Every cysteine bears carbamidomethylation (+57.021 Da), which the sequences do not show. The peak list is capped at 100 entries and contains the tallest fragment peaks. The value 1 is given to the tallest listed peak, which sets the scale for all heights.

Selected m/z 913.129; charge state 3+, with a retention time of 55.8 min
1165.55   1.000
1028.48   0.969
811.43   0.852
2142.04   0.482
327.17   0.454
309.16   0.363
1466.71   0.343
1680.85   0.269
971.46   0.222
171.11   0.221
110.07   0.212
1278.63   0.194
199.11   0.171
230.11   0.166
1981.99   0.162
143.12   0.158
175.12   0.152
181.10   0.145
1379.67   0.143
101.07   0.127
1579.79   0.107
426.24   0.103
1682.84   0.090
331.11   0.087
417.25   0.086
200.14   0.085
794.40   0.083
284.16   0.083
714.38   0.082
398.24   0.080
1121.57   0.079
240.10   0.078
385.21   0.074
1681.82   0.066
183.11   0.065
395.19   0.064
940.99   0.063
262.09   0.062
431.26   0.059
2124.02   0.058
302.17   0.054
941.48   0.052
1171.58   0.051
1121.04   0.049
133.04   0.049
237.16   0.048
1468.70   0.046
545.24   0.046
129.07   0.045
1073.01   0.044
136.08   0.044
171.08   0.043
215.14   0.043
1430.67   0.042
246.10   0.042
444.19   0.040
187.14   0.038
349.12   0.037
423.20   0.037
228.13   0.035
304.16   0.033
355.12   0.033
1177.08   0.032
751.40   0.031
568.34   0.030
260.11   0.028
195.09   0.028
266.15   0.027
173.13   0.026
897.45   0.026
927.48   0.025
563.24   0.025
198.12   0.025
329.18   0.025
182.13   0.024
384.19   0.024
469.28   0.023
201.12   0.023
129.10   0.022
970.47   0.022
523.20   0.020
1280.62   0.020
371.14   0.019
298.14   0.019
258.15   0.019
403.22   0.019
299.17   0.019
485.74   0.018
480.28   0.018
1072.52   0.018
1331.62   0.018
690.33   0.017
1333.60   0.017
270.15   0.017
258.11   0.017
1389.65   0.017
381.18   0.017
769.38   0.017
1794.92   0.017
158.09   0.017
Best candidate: GLPTQVCTSITLSTLHGCPPAEIER 98%
Mods: only the fixed ones
Bonds covered: 17 of 24
Measured neutral mass: 2736.365 Da
Order not fixed by the main ion series: G1-L2, P3-V6, S9-I10, P20-E22
Interpreted peaks: 110.07 H immonium, 133.04 C(cam) immonium, 143.12 a2+, 158.09 y1-NH3+, 171.11 b2+, 173.13 internal-SI-CO, 175.12 y1+, 181.10 internal-PT-H2O, 183.11 internal-SI-H2O, 187.14 internal-IT-CO, 195.09 internal-HG, 199.11 internal-PT, 200.14 internal-QV-CO, 201.12 internal-SI, 215.14 internal-IT, 228.13 internal-QV, 230.11 internal-TQ, 260.11 internal-VC, 262.09 internal-CT, 266.15 internal-PPA, 284.16 internal-TSI-H2O, 298.14 internal-PAE, 302.17 internal-TSI, 304.16 y2+, 309.16 internal-PTQ-H2O, 327.17 internal-PTQ, 329.18 internal-TQV, 331.11 internal-CTS-H2O, 349.12 internal-CTS, 355.12 internal-HGC, 395.19 internal-PPAE, 403.22 internal-TSIT, 417.25 y3+, 426.24 internal-PTQV, 690.33 y12++, 714.38 y6+, 794.40 y7-NH3+, 811.43 y7+, 940.99 y17++, 971.46 y8+, 1028.48 y9+, 1165.55 y10+, 1278.63 y11+, 1379.67 y12+, 1466.71 y13+, 1579.79 y14+, 1680.85 y15+, 1981.99 y18+, 2124.02 y19-H2O+, 2142.04 y19+

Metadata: Comparative genomics of bovine digital dermatitis treponemes, human treponemes and a bovine gastrointestinal treponeme, supported by shotgun proteomics of the sequenced strains grown in routine culture. Proteomes were used to confirm expression of genes unique to bovine strains, such as the phosphate utilisation cluster and the mannuronic acid sugar pathway. Recorded for this sample: material: cell pellet. Digestion protease: trypsin. The spectra were recorded on Q Exactive.